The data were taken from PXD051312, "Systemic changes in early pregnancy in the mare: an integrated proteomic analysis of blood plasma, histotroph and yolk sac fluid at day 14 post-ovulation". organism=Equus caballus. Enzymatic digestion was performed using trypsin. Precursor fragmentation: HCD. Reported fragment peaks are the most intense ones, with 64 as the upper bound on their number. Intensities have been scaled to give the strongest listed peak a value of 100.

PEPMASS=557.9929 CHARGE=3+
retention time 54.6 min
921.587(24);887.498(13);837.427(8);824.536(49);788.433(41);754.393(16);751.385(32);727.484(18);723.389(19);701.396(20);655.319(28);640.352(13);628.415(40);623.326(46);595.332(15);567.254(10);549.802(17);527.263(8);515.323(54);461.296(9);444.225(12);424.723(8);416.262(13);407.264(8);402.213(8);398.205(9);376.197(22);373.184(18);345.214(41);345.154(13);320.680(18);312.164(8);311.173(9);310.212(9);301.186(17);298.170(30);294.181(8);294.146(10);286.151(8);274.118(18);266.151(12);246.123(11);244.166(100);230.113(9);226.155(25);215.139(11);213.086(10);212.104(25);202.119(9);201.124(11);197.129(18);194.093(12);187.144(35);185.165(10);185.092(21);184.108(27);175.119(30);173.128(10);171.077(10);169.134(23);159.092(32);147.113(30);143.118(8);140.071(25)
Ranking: {"SERLHQPPVIVLQR": "very strong"}
Molecular formula: C74H126N24O20
Mass error: -0.7 ppm
Protein's organism: Equus caballus
Order taken from the database: S1-R3, L4-H5, I10-V11, L12-Q13
Interpreted peaks:
824.54 y7+
623.33 b5+
628.42 y5+
751.39 b6+
175.12 y1+
921.59 y8+
376.20 b6++
723.39 a6+
373.18 b3+
727.48 y6+
595.33 a5+
416.26 y3+
310.21 int(PVI)
461.30 y8++
424.72 b7++
312.16 b5++
407.26 int(PPVI)
294.18 int(PPV)
286.15 y2-NH3+
Probable second peptide in the scan: QTVSWAVTPK [z=2] - y1+ 147.11, b2+ 230.11, y2+ 244.17, y3+ 345.21, y5+ 515.32, y6+ 701.40, y7+ 788.43, y8+ 887.50